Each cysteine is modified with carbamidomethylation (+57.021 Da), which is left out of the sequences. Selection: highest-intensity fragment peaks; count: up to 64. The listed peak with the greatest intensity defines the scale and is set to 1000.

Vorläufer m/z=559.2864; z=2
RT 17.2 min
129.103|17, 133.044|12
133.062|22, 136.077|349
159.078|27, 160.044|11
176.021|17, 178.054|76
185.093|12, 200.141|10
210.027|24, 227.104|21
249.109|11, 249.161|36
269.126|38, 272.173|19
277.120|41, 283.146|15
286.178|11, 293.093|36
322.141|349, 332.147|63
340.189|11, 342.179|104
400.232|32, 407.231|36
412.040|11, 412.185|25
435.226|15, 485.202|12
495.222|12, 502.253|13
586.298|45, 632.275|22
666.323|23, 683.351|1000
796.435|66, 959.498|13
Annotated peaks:
272.17 y2+ +PR
400.23 y3+ +Q
586.30 y5+ +GE
683.35 y6+ +P
342.18 y6++
796.44 y7+ +I
959.50 y8+ +Y
159.08 b2+ +TG
322.14 b3+ +Y
435.23 b4+ +I
666.32 y6-NH3+
407.23 a4+
412.19 internal-PGEQ
136.08 imm Y
Sequence: TGYIPGEQPR
Match probability: 99%
Elemental formula: C49H76N14O16
Calculated mass: 1116.5564 Da
Bonds covered: 6 of 9
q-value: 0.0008

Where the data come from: Species of origin: Candidatus Kuenenia stuttgartensis. Sample details: run type: fraction series; strain: CSTR1; material: cell extract; extract: size exclusion fraction F17 (0.5 mL); fraction: F17. Digestion enzyme: trypsin. Which instrument and fragmentation? Orbitrap Fusion and HCD.